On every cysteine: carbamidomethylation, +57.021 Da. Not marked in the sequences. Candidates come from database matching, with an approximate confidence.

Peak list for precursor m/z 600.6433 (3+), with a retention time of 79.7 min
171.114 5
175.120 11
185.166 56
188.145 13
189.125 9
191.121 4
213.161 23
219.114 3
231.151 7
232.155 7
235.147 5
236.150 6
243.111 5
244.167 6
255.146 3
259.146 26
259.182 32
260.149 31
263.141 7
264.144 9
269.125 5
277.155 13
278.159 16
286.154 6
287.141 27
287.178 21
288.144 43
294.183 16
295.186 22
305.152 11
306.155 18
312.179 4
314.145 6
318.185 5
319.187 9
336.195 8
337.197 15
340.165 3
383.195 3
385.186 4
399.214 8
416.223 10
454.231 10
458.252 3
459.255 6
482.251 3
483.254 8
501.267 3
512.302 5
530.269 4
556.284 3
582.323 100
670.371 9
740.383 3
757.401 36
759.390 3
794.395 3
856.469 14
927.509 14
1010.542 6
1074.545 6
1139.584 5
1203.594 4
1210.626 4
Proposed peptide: LVAGGGAAEM(+15.99)AVSSALSHR [near certain]
Mods: oxidation on M10 | Formula: C74H126N24O26S | Calculated mass: 1798.8996 Da | Intensity explained: 27% | Bond coverage: 11 of 18 | Species: Bombyx mori | Neutral mass: 1798.908 Da
Fragment matches: y1 (175.120), a2 (185.166), b2 (213.161), AGGG internal (243.111), y2 (312.179), y3 (399.214), y4 (512.302), y6 (670.371), y7-NH3 (740.383), y7 (757.401), y17(2+) (794.395), y8 (856.469), y9 (927.509), y10-CH4SO (1010.542), y10 (1074.545), y11-CH4SO (1139.584), y11 (1203.594), y12-CH4SO (1210.626)

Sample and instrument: The sample was taken from Bombyx mori. Sample conditions: material: whole animal; time: egg, freshly laid (white); stage: egg. The enzyme used for digestion was trypsin. Acquisition: HCD on Orbitrap Exploris 480.